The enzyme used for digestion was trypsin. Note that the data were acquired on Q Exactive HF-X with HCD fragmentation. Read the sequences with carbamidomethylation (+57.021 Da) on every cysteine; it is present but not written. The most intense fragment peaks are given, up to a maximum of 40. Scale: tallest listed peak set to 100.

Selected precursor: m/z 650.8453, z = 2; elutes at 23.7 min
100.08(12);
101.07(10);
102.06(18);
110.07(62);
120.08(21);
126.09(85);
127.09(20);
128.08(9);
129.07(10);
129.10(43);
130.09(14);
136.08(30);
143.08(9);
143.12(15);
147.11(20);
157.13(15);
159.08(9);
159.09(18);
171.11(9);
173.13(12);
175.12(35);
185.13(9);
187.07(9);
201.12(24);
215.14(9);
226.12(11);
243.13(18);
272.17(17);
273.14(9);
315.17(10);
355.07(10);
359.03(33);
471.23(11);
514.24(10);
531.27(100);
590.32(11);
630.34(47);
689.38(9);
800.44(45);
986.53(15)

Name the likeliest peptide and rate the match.
LSNWK[Acetyl]VPQMR (secure, 99%)

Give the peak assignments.
imm(Q) 101.07 | imm(K(ac)-NH3) 126.09 | imm(K(ac)) 143.12 | imm(W) 159.09 | a2 173.13 | y1 175.12 | b2 201.12 | b3 315.17 | NWK[Acetyl] internal 471.23 | y4-NH3 514.24 | y4 531.27 | y5 630.34 | y6 800.44 | y7 986.53

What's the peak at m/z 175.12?
m/z 175.12 represents y1, namely the last residue (R), charge 1+.

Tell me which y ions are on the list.
y1, y4, y5, y6 and y7.

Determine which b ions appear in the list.
b2 and b3.